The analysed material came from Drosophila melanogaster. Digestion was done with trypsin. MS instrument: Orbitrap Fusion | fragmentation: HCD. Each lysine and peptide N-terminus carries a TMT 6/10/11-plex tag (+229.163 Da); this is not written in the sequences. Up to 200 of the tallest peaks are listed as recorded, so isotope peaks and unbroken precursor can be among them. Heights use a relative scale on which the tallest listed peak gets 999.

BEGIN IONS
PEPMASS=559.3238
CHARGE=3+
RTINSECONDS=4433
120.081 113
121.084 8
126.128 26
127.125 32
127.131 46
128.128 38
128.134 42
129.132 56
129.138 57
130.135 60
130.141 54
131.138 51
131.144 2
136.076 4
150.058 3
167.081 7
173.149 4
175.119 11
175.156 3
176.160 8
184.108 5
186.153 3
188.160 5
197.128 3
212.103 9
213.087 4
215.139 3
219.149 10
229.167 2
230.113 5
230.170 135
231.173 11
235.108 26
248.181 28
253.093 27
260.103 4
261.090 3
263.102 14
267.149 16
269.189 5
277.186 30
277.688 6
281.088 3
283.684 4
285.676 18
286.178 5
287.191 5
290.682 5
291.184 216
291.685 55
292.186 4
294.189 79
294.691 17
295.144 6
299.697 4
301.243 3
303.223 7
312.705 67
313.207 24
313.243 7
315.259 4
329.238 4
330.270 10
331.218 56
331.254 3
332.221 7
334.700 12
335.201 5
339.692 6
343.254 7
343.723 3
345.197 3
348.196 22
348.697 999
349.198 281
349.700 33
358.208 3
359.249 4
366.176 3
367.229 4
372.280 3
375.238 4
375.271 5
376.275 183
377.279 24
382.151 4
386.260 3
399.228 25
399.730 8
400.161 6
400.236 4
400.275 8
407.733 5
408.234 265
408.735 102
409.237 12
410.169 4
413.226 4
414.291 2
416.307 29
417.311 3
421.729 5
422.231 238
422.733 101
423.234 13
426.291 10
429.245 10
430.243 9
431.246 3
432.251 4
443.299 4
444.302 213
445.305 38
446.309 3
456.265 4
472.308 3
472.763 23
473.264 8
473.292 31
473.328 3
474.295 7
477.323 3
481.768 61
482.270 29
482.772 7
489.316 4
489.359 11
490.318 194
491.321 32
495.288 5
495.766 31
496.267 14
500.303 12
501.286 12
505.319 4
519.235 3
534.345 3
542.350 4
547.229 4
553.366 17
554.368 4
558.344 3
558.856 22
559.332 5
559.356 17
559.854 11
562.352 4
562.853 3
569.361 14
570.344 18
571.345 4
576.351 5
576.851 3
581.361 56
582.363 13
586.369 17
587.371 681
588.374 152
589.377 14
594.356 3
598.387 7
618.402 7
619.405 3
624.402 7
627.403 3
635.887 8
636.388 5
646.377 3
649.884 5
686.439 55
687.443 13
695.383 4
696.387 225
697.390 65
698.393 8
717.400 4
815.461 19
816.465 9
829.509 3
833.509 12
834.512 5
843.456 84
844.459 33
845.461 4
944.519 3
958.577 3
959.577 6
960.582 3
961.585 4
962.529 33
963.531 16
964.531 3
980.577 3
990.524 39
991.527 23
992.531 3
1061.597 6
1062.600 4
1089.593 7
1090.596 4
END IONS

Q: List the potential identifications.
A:
- TIHDFFVPNK [very strong, 99%]

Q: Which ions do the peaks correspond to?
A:
  120.081 imm F
  121.084 imm F 13C
  126.128 reporter ion
  127.125 reporter ion
  127.131 reporter ion
  128.128 reporter ion
  128.134 reporter ion
  129.132 reporter ion
  129.138 reporter ion
  130.135 reporter ion
  130.141 reporter ion
  131.138 reporter ion
  131.144 reporter ion
  184.108 internal PN-CO
  197.128 internal VP
  212.103 internal PN
  230.170 intact tag
  231.173 intact tag 13C
  235.108 internal DF-CO
  253.093 internal HD
  263.102 internal DF
  267.149 internal FF-CO
  285.676 y3-NH3^2
  286.178 y3-NH3^2 13C
  291.184 b3^2
  291.685 b3^2 13C
  292.186 b3^2 13C2
  294.189 y3^2
  294.691 y3^2 13C
  295.144 internal FF
  303.223 a1
  331.218 b1
  332.221 b1 13C
  339.692 b4-H2O^2
  343.723 y4^2
  348.697 b4^2
  349.198 b4^2 13C
  349.700 b4^2 13C2
  359.249 y1-NH3
  366.176 internal IHD
  376.275 y1
  377.279 y1 13C
  400.161 internal HDF
  410.169 internal DFF
  413.226 b5-H2O^2
  416.307 a2
  417.311 a2 13C
  422.231 b5^2
  422.733 b5^2 13C
  423.234 b5^2 13C2
  426.291 b2-H2O
  444.302 b2
  445.305 b2 13C
  446.309 b2 13C2
  472.308 y2-H2O
  473.292 y2-NH3
  474.295 y2-NH3 13C
  490.318 y2
  491.321 y2 13C
  495.766 b6^2
  496.267 b6^2 13C
  547.229 internal HDFF
  553.366 a3
  554.368 a3 13C
  569.361 y3-H2O
  570.344 y3-NH3
  571.345 y3-NH3 13C
  581.361 b3
  582.363 b3 13C
  587.371 y3
  588.374 y3 13C
  589.377 y3 13C2
  686.439 y4
  687.443 y4 13C
  696.387 b4
  697.390 b4 13C
  698.393 b4 13C2
  815.461 a5
  816.465 a5 13C
  833.509 y5
  834.512 y5 13C
  843.456 b5
  844.459 b5 13C
  845.461 b5 13C2
  962.529 a6
  963.531 a6 13C
  964.531 a6 13C2
  980.577 y6
  990.524 b6
  991.527 b6 13C
  992.531 b6 13C2
  1061.597 a7
  1062.600 a7 13C
  1089.593 b7
  1090.596 b7 13C